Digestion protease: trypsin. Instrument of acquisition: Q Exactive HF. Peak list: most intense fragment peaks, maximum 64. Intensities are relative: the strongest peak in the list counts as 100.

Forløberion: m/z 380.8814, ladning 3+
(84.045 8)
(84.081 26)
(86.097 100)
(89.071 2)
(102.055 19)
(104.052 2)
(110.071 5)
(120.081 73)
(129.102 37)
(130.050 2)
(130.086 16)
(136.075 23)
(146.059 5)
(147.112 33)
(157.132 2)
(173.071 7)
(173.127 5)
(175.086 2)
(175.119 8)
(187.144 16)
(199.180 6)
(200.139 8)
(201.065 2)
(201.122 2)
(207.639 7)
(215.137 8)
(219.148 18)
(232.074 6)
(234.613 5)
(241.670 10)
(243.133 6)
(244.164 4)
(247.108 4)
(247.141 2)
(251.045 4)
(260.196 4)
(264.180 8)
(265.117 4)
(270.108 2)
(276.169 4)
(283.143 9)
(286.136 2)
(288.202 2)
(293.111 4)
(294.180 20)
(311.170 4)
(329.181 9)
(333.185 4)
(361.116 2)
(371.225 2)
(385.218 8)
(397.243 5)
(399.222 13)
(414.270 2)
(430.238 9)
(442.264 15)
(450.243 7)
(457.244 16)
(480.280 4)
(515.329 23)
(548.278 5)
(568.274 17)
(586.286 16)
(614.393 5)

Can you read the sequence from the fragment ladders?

For the precursor at m/z 380.8814 in charge state 3+, the neutral mass is 1139.622 Da.

y series | from C-terminus | start H2O + H+ (19.018):
y1 147.112: +128.094 = K
y2 294.180: +147.068 = F
y3 457.244: +163.064 = Y
y4 586.286: +129.042 = E
Spacing between the final y ion and MH+: 554.34 = residues left unassigned

b series | from N-terminus | start H+ (1.007):
b2 200.139: +199.132 = perhaps A + K (order unknown)
b3 329.181: +129.042 = E
b4 442.264: +113.083 = L/I

Across the two ladders, b 442.264 to the complement of y 586.286: 113.09 = L/I

Together the steps give <gap 199.132>ELLEYFK, with each open stretch written as its mass. I and L are not distinguished.

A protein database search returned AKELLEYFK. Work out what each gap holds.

AK weighs 199.132, for the gap of 199.132.
Total: 1139.623 Da calculated, 1139.622 Da from the precursor.

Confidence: almost certain, 99%
Fragment assignments: y1 at 147.112, y2 at 294.180, y3 at 457.244, y4 at 586.286, b2 at 200.139, b3 at 329.181, b4 at 442.264, y1-H2O at 129.102, y1-NH3 at 130.086, y2-H2O at 276.169, y4-H2O at 568.274, b3-H2O at 311.170, a4 at 414.270, internal-EL-CO at 215.137, internal-EL at 243.133, internal-EY-CO at 265.117, internal-EY at 293.111, internal-KEL at 371.225, immonium E-H2O at 84.045, immonium K-NH3 at 84.081, immonium L/I at 86.097, immonium E at 102.055, immonium F at 120.081, immonium Y at 136.075